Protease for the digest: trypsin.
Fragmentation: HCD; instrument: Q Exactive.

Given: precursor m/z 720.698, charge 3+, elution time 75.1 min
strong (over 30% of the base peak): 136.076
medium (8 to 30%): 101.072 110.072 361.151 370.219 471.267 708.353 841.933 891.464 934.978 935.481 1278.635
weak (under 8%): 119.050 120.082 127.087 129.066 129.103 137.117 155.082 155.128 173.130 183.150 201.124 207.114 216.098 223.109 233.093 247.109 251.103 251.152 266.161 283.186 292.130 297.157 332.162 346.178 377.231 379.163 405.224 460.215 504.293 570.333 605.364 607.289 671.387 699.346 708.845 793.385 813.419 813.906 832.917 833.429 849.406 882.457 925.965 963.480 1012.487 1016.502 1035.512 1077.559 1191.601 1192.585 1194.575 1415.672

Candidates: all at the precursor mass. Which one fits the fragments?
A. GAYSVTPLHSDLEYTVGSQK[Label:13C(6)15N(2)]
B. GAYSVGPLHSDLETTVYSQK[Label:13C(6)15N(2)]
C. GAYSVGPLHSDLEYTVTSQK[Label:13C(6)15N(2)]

Select C (GAYSVGPLHSDLEYTVTSQK[Label:13C(6)15N(2)]). The counts of b and y ions that match are 10 for A, 17 for B and 20 for C.

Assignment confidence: secure, 99%
Ion assignments: 136.08 imm Y, 841.93 y15²⁺, 935.48 y17²⁺ isotope, 110.07 imm H, 471.27 y4, 1278.64 y11, 101.07 a2, 934.98 y17²⁺, 708.35 y12²⁺, 361.15 b4-H2O, 891.46 y16²⁺, 370.22 y3, 671.39 y6, 813.42 y14²⁺, 833.43 y15-NH3²⁺, 251.10 internal-YS, 137.12 y1-H2O, 155.13 y1, 570.33 y5, 699.35 y12-H2O²⁺, 379.16 b4, 223.11 internal-YS-CO, 233.09 internal-YS-H2O, 129.07 b2, 292.13 b3, 155.08 internal-GP, 266.16 y2-NH3, 1415.67 y12, 405.22 internal-GPLH, 1016.50 y18²⁺, 832.92 y15-H2O²⁺, 963.48 y8, 201.12 internal-TV, 1191.60 y10, 460.22 b5-H2O, 251.15 internal-LH, 283.19 y2, 925.97 y17-H2O²⁺, 127.09 internal-GP-CO, 173.13 internal-TV-CO, 882.46 b9, 216.10 internal-SQ